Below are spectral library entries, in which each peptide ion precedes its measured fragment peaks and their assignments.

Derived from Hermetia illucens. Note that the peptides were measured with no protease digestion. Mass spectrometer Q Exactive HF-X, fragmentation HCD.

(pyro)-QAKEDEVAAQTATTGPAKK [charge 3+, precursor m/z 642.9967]
1002.5654/6 [y10]
985.5418/7 [y10-NH3]
937.4947/5
925.4208/8 [b9]
878.4731/8
874.4973/27 [y9]
854.3909/21 [b8]
826.3674/5
783.3541/20 [b7]
773.4504/21 [y8]
755.3471/5
749.4288/5
722.3983/7
702.4142/25 [y7]
684.2855/13 [b6]
665.3538/5
637.3179/9 [prec-NH3 3+]
625.3173/5
624.3398/6
623.3280/6
622.3356/7
601.3685/12 [y6]
581.3193/5
567.8184/22
555.2319/5 [b5]
548.3133/22
529.2553/83
528.2512/22
511.2457/11
503.2963/8
500.3210/11 [y5]
493.2739/7 [y10-NH3 2+]
483.7918/7
479.1897/18
477.1913/7
443.2992/6 [y4]
440.2132/6 [b4]
427.7016/10 [b8 2+]
412.2277/33
411.2228/17
337.1863/5
310.1788/5
297.1947/5 [internal PAK]
294.1191/11
289.1862/6
276.1076/100
218.1497/10
215.9982/13
215.9715/44
213.1236/14
212.1032/6
204.0865/37
200.1035/8
199.1078/6
195.1129/6
186.0761/39
183.0769/5 [b2]
173.0916/9
168.0654/24
156.0774/5
147.1127/6 [y1]
145.0970/10
144.0653/12
138.0548/39
Posterior probability: 99%

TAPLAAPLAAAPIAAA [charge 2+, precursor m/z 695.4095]
986.5934/5
949.5597/5
948.5435/13 [b11]
930.5432/7 [b11-H2O]
877.5142/6 [b10]
865.5120/4 [y10]
806.4713/7 [b9]
776.4662/50
705.4294/25
677.3260/5
667.3726/5
634.3897/20
596.3382/5
578.3295/8
566.3315/9
563.3546/8 [internal PLAAPL]
525.3040/15 [b6]
521.3091/8 [internal PLAAAP]
513.3008/7 [y6]
507.2906/26 [b6-H2O]
495.2932/25
474.7814/6
467.2983/5
454.2681/12 [b5]
450.2704/6 [internal PLAAP]
442.2657/30 [y5]
439.2621/10
436.2555/25 [b5-H2O]
424.2554/51 [internal PLAAA]
403.7413/6
396.2600/15
388.7364/31
383.2275/5 [b4]
365.2173/8 [b4-H2O]
359.1575/55
353.2177/89 [internal APLA]
325.2227/13
316.1876/4
299.2055/5
297.1561/5
282.2159/5
282.1807/100 [internal APL]
270.1448/6 [b3]
268.1649/5
246.0742/5
240.1344/7 [internal AAP]
232.1300/10 [y3]
228.1714/5
216.5629/18
216.5362/20
211.1440/61
197.1286/5
187.1083/4
183.1492/72
173.0918/12 [b2]
169.0974/16
161.0920/24 [y2]
145.0967/11 [a2]
143.0813/31 [y2-H2O]
136.0759/10
129.1026/5
116.0710/10
115.0866/12
110.0714/7
Posterior probability: 99%

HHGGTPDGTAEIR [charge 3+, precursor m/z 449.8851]
761.3807/22 [y7]
743.3768/14
646.3533/30 [y6]
628.3465/8 [y6-H2O]
589.3373/7
490.2156/20 [b5]
488.2831/41 [y4]
472.2040/22 [b5-H2O]
446.1943/10
433.0890/9
432.1881/7
431.1990/17
420.7174/10 [y8-H2O 2+]
417.2464/17 [y3]
389.1676/10 [b4]
385.2106/21
364.0951/25
363.0244/100
361.0267/76
360.0324/8
350.1379/14
348.1587/12
345.0184/10
335.1448/12
332.1256/13
325.1538/11
288.2030/37 [y2]
275.1254/45 [b2]
271.1375/8
270.1113/9 [internal PDG]
265.1219/13
258.0998/15
249.0908/17
244.1312/7
237.0890/10
231.0811/9
227.0421/8
222.6101/9
221.0943/9
217.1763/17
217.1539/11
216.6490/16
213.1231/23
213.0877/23
201.1240/14
199.1086/13
195.0887/7 [b4 2+]
185.0914/14
175.1188/20 [y1]
173.0931/10
169.0513/13
167.0559/16
156.0768/30
147.1126/14
136.0761/11
130.0868/10
130.0500/17
129.1024/42
129.0659/18
128.0714/8
127.0868/13
120.0811/15
116.0711/17
110.0718/53 [immonium H]
Posterior probability: 99%

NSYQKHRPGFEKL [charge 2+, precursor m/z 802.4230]
1402.7466/7
1344.6437/9 [b11]
1239.6930/22 [y10]
1111.6396/45 [y9]
983.5427/100 [y8]
914.4617/50 [b7]
897.4406/8 [b7-NH3]
872.4405/7
853.4423/9
852.4530/16
846.4840/54 [y7]
793.9131/98 [prec-NH3 2+]
793.4509/59
792.9608/10
785.4044/19
784.9125/16
784.4095/12
780.9609/22
745.8848/40
745.4037/21 [y12 2+]
740.3517/34 [b6-H2O]
736.8742/48 [b12 2+]
728.3558/20 [b12-NH3 2+]
727.8691/9 [b12-H2O 2+]
723.3262/8
715.3907/13
701.8843/29 [y11 2+]
690.3831/56 [y6]
672.8286/18 [b11 2+]
621.3456/9
620.3506/7 [y10 2+]
611.8455/8 [y10-NH3 2+]
559.2881/21 [internal PGFEK]
556.3224/8 [y9 2+]
503.2488/7
493.2039/16 [b4]
486.2324/11
431.1964/14 [internal PGFE]
382.1712/9
365.1459/38 [b3]
354.1794/7
347.1357/20 [b3-H2O]
337.1501/6 [a3]
319.1405/10
304.8962/9
292.1303/20 [internal YQ]
261.1205/6
260.1979/24 [y2]
257.1613/8 [internal QK]
240.1343/30
239.1498/15
231.1241/12
226.1184/10
205.0974/41 [internal GF]
203.0820/14
202.0825/37 [b2]
199.0718/9
188.0708/48
181.0971/8
174.0875/16 [a2]
138.0551/9
136.0758/62 [immonium Y]
129.1026/40
126.0550/8
Posterior probability: 99%

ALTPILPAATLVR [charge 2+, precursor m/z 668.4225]
1334.8475/2
1151.6981/3
1050.6696/36 [y10]
1033.6406/2 [y10-NH3]
953.6154/10 [y9]
873.0688/3
840.5309/28 [y8]
824.5364/7
767.9967/2
727.5981/2
727.4468/100 [y7]
711.4508/3
710.4260/3 [y7-NH3]
685.8159/2
630.3934/3 [y6]
591.3881/2 [b6-H2O]
567.3544/4 [y11-H2O 2+]
559.3549/3 [y5]
525.8368/3 [y10 2+]
496.3127/2 [b5]
488.3177/1 [y4]
478.3008/3 [b5-H2O]
454.2653/2 [internal PAATL]
436.2562/2
425.2767/5 [internal LTPI]
421.2766/2
420.7696/4 [y8 2+]
407.2639/3
395.2638/2 [internal ILPA]
365.2174/1 [b4-H2O]
364.2266/10 [y7 2+]
360.0287/2
359.0287/2
339.2021/2
324.2283/17 [internal PIL]
312.1920/11 [internal LTP]
304.8871/3
296.2316/2
294.1818/11 [internal LTP-H2O]
286.1760/9 [b3]
282.1805/2 [internal LPA]
268.1653/3 [b3-H2O]
242.1490/2
241.1543/2
240.1703/2
240.1337/3 [internal PAA]
215.1392/3 [internal LT]
211.1444/50 [internal PI]
211.1211/2
199.1079/4 [internal TP]
185.1288/35 [b2]
183.1494/38 [internal PI-CO]
182.0823/2
181.0975/4 [internal TP-H2O]
175.1190/6 [y1]
171.1130/4 [internal TP-CO]
169.0970/1 [internal PA]
157.1339/19 [a2]
136.0759/6
129.1136/2 [immonium R]
129.1026/32
120.0813/2
116.7373/2
116.0709/2
Posterior probability: 99%

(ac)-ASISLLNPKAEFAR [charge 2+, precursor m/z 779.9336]
1245.6929/51 [y11]
1159.6582/10
1158.6709/24 [y10]
1045.5828/57 [y9]
1028.5536/11 [y9-NH3]
1000.0607/23
999.5735/22
950.5284/29
950.0313/22
944.4577/13
932.4965/70 [y8]
915.4882/14
914.5104/20
879.4943/12
843.4779/21
818.4520/100 [y7]
776.3734/29
705.3345/20
623.3481/15 [y11 2+]
606.2701/10
593.3023/14 [y5]
579.8345/11 [y10 2+]
551.3549/11
514.2873/11 [b5]
496.2764/57 [b5-H2O]
484.1981/10
466.7507/12 [y8 2+]
452.2867/16
443.2056/16
401.2029/39 [b4]
397.1675/10
393.2260/14 [y3]
383.1907/99 [b4-H2O]
381.2508/15
372.1657/12
367.2320/10
339.2025/11
320.1236/12
314.1714/37 [b3]
301.1286/12
296.1966/12
296.1606/25 [b3-H2O]
286.1757/13 [a3]
270.1448/14
268.1656/35
247.1288/18
240.1341/16
235.1080/10
221.0918/13
205.0970/12
201.1233/23 [internal SI]
201.0880/19 [b2]
197.1288/29
183.1496/10
175.1187/14 [y1]
173.1291/13 [internal SI-CO]
169.1336/31
169.0975/27
141.1022/10
136.0759/58
129.1024/36
120.0810/60 [immonium F]
116.0709/12
110.0718/29
Posterior probability: 99%